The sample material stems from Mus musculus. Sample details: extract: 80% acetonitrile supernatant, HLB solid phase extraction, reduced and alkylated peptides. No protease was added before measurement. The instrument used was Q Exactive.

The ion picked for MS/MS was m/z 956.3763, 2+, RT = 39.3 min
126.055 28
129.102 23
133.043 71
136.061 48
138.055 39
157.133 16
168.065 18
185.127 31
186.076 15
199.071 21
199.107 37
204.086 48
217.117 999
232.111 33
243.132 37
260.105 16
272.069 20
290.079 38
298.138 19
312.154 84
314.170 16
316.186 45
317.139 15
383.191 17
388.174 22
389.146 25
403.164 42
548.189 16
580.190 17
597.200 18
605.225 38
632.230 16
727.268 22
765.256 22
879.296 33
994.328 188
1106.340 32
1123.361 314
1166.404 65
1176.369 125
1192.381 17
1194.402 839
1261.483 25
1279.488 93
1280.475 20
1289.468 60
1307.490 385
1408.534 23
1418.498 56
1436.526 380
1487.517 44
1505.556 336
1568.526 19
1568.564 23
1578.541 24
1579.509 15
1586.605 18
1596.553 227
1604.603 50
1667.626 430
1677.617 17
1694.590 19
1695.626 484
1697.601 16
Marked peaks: y2 (217.117) | y3 (316.186) | b2 (317.139) | b3 (388.174) | b5 (605.225) | b6 (765.256) | b7 (879.296) | b8 (994.328) | b9 (1123.361) | b10 (1194.402) | b11 (1307.490) | b12 (1436.526) | b13 (1596.553) | b14 (1695.626) | y2-H2O (199.107) | b9-NH3 (1106.340) | b11-H2O (1289.468) | b13-H2O (1578.541) | b14-H2O (1677.617) | a10 (1166.404) | a11 (1279.488) | a12 (1408.534) | a13 (1568.564) | a14 (1667.626) | internal AL-CO (157.133) | internal AL (185.127) | internal C[Carbamidomethyl]V-CO (232.111) | internal LE (243.132) | internal C[Carbamidomethyl]V (260.105) | internal EC[Carbamidomethyl]-H2O (272.069) | internal EC[Carbamidomethyl] (290.079) | internal EAL (314.170) | internal EC[Carbamidomethyl]V (389.146) | internal LEC[Carbamidomethyl] (403.164) | immonium C(cam) (133.043)
Putative peptide: RC[Carbamidomethyl]AGC[Carbamidomethyl]C[Carbamidomethyl]NDEALEC[Carbamidomethyl]VPT (prob. 99%)
Modified residues: carbamidomethylation on C2, carbamidomethylation on C5, carbamidomethylation on C6 and carbamidomethylation on C13 | Formula: C72H118N24O29S4 | Calculated mass: 1910.7379 Da | Bond coverage: 12 of 15 | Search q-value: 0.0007 | Order not fixed by the main ion series: R1-C2, G4-C5, P15-T16